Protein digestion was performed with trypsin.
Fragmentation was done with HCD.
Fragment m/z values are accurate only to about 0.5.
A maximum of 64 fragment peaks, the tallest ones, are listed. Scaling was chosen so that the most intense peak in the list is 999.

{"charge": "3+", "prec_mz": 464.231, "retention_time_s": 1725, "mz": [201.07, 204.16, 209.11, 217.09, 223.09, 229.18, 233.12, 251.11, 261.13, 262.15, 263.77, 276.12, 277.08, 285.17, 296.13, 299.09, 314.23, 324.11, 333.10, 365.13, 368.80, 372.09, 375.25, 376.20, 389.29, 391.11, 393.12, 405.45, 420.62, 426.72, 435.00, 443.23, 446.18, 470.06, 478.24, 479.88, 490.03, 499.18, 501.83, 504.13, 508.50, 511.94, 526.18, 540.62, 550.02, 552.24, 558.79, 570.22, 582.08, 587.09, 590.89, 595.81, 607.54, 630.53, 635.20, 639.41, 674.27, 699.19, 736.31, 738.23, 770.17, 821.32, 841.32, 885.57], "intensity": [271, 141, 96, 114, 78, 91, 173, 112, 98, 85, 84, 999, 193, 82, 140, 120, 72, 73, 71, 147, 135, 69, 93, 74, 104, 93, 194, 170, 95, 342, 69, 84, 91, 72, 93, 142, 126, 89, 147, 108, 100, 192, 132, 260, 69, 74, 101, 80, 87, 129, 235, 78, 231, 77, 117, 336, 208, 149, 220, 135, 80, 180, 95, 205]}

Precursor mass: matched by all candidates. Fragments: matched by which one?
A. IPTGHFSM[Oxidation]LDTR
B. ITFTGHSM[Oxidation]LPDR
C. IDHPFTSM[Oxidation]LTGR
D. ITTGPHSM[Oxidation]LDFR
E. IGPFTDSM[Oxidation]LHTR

Answer: A (IPTGHFSM[Oxidation]LDTR).

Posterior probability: 99%
Fragment annotation: 276.12 = y2, 391.11 = y3, 426.72 = y11^3, 443.23 = y7^2, 504.13 = y4, 511.94 = y8^2, 590.89 = y10^2, 639.41 = y11^2, 738.23 = y6